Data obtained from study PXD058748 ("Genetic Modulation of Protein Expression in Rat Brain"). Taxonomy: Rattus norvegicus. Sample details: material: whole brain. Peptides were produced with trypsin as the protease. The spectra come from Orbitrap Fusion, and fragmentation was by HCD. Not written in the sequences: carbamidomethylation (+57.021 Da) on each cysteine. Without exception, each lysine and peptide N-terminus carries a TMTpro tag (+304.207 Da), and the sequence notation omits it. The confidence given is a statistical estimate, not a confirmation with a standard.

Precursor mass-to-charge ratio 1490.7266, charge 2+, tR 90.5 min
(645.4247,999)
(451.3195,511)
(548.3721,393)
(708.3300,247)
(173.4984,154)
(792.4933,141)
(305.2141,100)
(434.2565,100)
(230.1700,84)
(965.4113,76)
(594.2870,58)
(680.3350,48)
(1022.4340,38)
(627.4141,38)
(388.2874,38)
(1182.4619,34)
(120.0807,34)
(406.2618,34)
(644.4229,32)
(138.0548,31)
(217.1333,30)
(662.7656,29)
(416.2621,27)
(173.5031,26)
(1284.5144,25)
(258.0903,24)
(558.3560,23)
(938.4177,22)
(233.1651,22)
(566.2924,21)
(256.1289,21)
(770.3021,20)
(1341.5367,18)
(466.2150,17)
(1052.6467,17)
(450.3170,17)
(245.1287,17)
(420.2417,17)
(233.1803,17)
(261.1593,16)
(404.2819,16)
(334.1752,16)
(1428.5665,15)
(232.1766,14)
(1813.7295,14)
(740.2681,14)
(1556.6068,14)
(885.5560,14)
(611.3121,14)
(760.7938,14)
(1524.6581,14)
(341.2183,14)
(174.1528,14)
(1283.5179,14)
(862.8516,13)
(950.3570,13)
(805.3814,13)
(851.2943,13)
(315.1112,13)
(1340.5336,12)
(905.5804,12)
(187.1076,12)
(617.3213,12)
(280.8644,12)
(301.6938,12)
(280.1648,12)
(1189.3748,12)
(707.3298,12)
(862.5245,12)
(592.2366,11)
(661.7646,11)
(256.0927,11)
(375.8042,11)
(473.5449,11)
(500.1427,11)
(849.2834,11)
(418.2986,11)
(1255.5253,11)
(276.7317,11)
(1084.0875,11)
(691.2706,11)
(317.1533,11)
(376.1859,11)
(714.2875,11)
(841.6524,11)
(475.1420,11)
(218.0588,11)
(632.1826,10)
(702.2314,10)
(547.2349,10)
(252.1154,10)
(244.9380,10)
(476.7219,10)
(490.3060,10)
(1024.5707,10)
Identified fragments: y1 = 451.3195, y2 = 548.3721, y3 = 645.4247, y4 = 792.4933, y5 = 905.5804, y6 = 1052.6467, b1 = 434.2565, b2 = 594.2870, b3 = 708.3300, b4 = 805.3814, b5 = 965.4113, b6 = 1022.4340, b7 = 1182.4619, b8 = 1283.5179, b9 = 1340.5336, b11 = 1556.6068, y3-H2O = 627.4141, a1 = 406.2618, a2 = 566.2924, a3 = 680.3350, a8 = 1255.5253, internal VS = 187.1076, internal FP-CO = 217.1333, internal CG = 218.0588, internal FI-CO = 233.1651, internal FP = 245.1287, internal PC = 258.0903, internal FI = 261.1593, internal PCG = 315.1112, internal SVF = 334.1752, internal PCGC = 475.1420, F immonium = 120.0807, cleaved tag = 305.2141, b9 13C = 1341.5367
Candidate sequences:
1. ECNPCGCTGSEVSSVFIFPPK (99%)
Modifications: only the fixed ones | Calculated mass: 2979.4426 Da | Share of listed intensity explained: 74% | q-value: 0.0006 | Order not shown by the fragments: S10-E11, V12-V15